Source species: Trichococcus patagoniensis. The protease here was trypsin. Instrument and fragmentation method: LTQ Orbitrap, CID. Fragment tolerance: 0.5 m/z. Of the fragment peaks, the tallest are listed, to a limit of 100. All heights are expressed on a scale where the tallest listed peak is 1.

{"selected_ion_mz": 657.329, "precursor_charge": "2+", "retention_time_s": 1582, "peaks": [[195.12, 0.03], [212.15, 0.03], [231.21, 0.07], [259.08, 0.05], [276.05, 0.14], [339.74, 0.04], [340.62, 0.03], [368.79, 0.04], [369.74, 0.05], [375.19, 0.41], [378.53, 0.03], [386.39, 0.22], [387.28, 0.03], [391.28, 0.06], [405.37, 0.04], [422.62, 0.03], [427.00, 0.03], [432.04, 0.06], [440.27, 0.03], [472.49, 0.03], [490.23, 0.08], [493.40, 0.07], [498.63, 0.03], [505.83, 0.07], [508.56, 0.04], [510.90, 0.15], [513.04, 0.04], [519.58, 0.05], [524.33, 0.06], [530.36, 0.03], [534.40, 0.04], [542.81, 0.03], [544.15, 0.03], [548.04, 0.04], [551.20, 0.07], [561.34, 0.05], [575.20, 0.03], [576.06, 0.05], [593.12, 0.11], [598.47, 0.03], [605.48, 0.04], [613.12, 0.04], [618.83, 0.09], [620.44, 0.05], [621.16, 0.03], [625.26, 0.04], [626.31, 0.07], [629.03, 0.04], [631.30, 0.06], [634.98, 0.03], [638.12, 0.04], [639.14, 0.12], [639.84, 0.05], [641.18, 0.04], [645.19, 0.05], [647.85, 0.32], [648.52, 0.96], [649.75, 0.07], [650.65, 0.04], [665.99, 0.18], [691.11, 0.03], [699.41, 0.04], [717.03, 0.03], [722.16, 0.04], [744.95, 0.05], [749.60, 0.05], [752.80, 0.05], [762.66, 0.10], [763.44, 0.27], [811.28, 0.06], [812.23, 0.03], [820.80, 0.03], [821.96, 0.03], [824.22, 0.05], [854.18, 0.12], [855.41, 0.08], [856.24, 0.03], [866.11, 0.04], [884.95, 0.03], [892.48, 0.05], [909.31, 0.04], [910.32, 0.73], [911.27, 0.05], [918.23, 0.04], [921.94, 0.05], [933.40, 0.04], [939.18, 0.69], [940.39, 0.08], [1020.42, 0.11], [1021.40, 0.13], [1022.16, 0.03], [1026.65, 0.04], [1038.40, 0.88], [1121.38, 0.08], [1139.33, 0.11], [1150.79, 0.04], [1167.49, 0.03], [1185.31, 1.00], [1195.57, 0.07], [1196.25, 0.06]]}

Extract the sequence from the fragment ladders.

The precursor has m/z 657.329 and charge 2+, which gives a neutral mass of 1312.643 Da.

Here is the y series, read from the C-terminus and starting from water plus a proton (19.018):
y? 375.19: +356.17 = an unassigned stretch
y? 490.23: +115.04 = D
y? 763.44: +273.21 = a gap, perhaps C(+57.02) + L/I, or S + W
y? 910.32: +146.88 = F
y? 1038.40: +128.08 = K/Q
y? 1185.31: +146.91 = F
Final y -> MH+: 128.34 = K/Q

b ions in order from the N-terminus, measured from a proton (1.007):
b2 276.05: +275.04 = a gap, perhaps C(+57.02) + D, or F + K/Q, or K/Q + M(+15.99)
b4 551.20: +275.15 = a gap, perhaps C(+57.02) + D, or F + K/Q, or K/Q + M(+15.99)
b5 665.99: +114.79 = D
b7 824.22: +158.23 = a gap, perhaps A + S, or G + T
b8 939.18: +114.96 = D
b10 1139.33: +200.15 = a gap, perhaps A + E, or L/I + S, or T + V
The last b ion falls 156.31 short of MH+ minus water, which corresponds to R

The steps fix (K/Q)F(K/Q)FD[158.23]D[200.15]R, where a mass stands for residues that they leave open.

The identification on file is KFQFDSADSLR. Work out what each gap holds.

158.23: SA, 158.069 by calculation
200.15: SL, 200.116 by calculation
The peptide's calculated mass is 1312.641 Da.

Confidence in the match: 0.99
Peak annotations:
- y3, 375.19
- y4, 490.23
- y7, 763.44
- y8, 910.32
- y9, 1038.40
- y10, 1185.31
- y10^2, 593.12
- b2, 276.05
- b4, 551.20
- b5, 665.99
- b7, 824.22
- b8, 939.18
- b10, 1139.33
- y5-17, 544.15
- y9-18, 1020.42
- y9-17, 1021.40
- y9-18^2, 510.90
- y10-18, 1167.49
- b2-17, 259.08
- b10-18, 1121.38
- precursor-18^2, 648.52
- y8 13C, 911.27